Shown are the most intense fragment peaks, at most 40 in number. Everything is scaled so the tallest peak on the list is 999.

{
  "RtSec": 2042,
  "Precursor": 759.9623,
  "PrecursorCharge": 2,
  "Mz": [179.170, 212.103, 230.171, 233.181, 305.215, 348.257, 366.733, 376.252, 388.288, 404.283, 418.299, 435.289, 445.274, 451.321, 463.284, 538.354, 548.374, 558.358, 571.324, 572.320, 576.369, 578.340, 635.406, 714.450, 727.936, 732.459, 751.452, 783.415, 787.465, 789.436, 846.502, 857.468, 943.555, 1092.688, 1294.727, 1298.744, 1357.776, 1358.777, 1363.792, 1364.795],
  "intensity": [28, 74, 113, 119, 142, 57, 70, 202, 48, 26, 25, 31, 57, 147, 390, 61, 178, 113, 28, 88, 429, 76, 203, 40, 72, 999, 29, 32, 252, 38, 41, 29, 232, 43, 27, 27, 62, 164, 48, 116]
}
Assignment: (+304.21)-ASLPNPPSK(+304.21)
Certainty: almost certain, 99%
Not ruled out: none close
Modifications: a TMTpro tag on the N-terminus and a TMTpro tag on K9 | Chemical formula: C56[13C]14H117N13[15N]4O19 | Theoretical neutral mass: 1517.9063 Da | Precursor mass error: +2.5 ppm | Matched intensity: 76% | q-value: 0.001 | Source protein: Ribonuclease H2 subunit B (RNASEH2B, Q5TBB1) | Residues: 239-247 | Observed mass: 1517.910 Da | Specificity: one end was not made by the enzyme | Order not fixed by the main ion series: none
Fragment matches:
212.103,internal PN
305.215,whole tag
348.257,a1
366.733,y4++
376.252,b1
435.289,a2
445.274,b2-H2O
451.321,y1
463.284,b2
538.354,y2
548.374,a3
558.358,b3-H2O
576.369,b3
635.406,y3
714.450,y4-H2O
732.459,y4
751.452,p-NH3++
787.465,b5
846.502,y5
943.555,y6

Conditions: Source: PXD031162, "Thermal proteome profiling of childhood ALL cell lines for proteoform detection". Sample organism: Homo sapiens. Proteolytic enzyme: trypsin. MS/MS on Q Exactive HF, fragmentation by HCD.